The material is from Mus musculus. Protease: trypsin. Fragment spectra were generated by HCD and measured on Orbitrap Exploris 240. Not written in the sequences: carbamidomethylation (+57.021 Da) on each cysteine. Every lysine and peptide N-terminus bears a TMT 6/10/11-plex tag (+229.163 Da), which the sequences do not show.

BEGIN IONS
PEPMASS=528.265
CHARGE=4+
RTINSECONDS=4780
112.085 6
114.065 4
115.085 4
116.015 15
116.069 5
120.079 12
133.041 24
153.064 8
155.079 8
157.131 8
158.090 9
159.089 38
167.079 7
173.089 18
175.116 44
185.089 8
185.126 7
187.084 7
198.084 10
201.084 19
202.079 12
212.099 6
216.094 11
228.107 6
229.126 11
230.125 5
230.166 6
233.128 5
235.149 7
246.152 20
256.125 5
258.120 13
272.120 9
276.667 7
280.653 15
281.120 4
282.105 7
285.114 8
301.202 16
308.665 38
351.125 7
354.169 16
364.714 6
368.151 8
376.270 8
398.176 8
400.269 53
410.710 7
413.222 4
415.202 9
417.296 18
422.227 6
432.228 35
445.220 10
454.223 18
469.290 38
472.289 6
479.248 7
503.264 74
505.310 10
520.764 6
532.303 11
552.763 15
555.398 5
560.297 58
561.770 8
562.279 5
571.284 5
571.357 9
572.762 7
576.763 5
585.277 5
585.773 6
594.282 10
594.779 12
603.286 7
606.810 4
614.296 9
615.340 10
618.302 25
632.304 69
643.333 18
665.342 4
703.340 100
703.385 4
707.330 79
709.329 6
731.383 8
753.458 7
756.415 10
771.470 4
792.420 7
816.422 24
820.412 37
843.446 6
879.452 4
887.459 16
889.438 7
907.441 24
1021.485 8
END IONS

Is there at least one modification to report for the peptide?
Yes (oxidation on M4).

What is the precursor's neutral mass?
2109.031 Da, which is the difference m/z − 1.00728 multiplied by 4.

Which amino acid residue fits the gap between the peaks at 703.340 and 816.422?
Delta = 113.082; match: leucine or isoleucine (L/I) (residue mass 113.084).

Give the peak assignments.
- 112.09: Imm-R-NH3
- 133.04: Imm-C(cam)
- 155.08: TA-H2O internal
- 157.13: AI-CO internal
- 158.09: y1-NH3
- 159.09: Imm-W
- 173.09: TA internal
- 175.12: y1
- 185.13: AI internal
- 198.08: NT-H2O internal
- 201.08: AE internal
- 202.08: SN internal
- 216.09: NT internal
- 229.13: y2-NH3
- 230.13: AW-CO internal
- 230.17: intact tag
- 246.15: y2
- 258.12: AW internal
- 272.12: AEA internal
- 301.20: b1
- 400.27: b2
- 415.20: y3-NH3
- 432.23: y3
- 503.26: y4
- 532.30: a3
- 560.30: b3
- 614.30: y5-H2O
- 632.30: y5
- 643.33: b4-CH4SO
- 703.34: y6
- 707.33: b4
- 756.42: b5-CH4SO
- 792.42: a5
- 816.42: y7
- 820.41: b5
- 843.45: b6-CH4SO
- 879.45: a6
- 887.46: y8
- 889.44: b6-H2O
- 907.44: b6
- 1021.49: b7

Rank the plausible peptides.
AVCM(+15.99)LSNTTAIAEAWAR
Reliability: confident, 99%
Alternative assignments: none

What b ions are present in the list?
b1, b2, b3, b4, b5, b6 and b7.

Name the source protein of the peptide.
Tubulin alpha-1A chain (Tuba1a, P68369), residues 374 to 390; it is shared, with other genes numbering 6.

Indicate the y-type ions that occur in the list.
y1, y2, y3, y4, y5, y6, y7 and y8.

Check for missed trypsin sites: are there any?
Missed cleavages: none.